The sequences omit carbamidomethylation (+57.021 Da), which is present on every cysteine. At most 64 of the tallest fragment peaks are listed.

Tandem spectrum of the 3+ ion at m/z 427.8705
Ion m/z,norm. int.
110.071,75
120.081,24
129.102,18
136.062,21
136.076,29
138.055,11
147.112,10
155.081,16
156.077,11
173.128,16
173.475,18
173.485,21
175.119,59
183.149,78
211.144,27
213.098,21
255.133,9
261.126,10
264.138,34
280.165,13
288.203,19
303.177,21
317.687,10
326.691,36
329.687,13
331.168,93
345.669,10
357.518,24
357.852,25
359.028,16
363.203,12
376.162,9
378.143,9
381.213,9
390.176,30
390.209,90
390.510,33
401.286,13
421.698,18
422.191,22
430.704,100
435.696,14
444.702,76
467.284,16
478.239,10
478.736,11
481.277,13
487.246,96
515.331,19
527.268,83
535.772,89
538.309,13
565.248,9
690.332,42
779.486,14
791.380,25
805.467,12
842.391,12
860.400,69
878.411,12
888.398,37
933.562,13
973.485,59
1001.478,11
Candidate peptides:
1. IPLS(ph)TYHSQR (98%)
Modified residues: phosphorylation on S4
Theoretical neutral mass: 1280.5915 Da
Protein match: DNA gyrase subunit A (gyrA, A0A9E7D1J0)
Species: Alicyclobacillus acidoterrestris
Measured neutral mass: 1280.590 Da
Residues whose order the peaks leave open: L3-S4
Peak identities:
mz,ion
175.119,y1 +R
303.177,y2 +Q
390.209,y3 +S
527.268,y4 +H
264.138,y4++
690.332,y5 +Y
345.669,y5++
791.380,y6 +T
390.176,y9+++ +PLS(ph)
211.144,b2 +IP
255.133,y4-H2O++
860.400,y7-H3PO4
430.704,y7-H3PO4++
973.485,y8-H3PO4
487.246,y8-H3PO4++
535.772,y9-H3PO4++
183.149,a2
422.191,precursor-NH3+++
378.143,PLS(ph) internal
110.071,immonium H
136.076,immonium Y
390.510,y9+++ M+1

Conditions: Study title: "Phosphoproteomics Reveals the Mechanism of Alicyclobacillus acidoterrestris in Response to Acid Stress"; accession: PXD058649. The sample was sourced from Alicyclobacillus acidoterrestris. Conditions of this sample: material: cells; medium: AAM medium. The proteins had been digested by trypsin. Acquisition details: instrument Q Exactive HF, fragmentation HCD.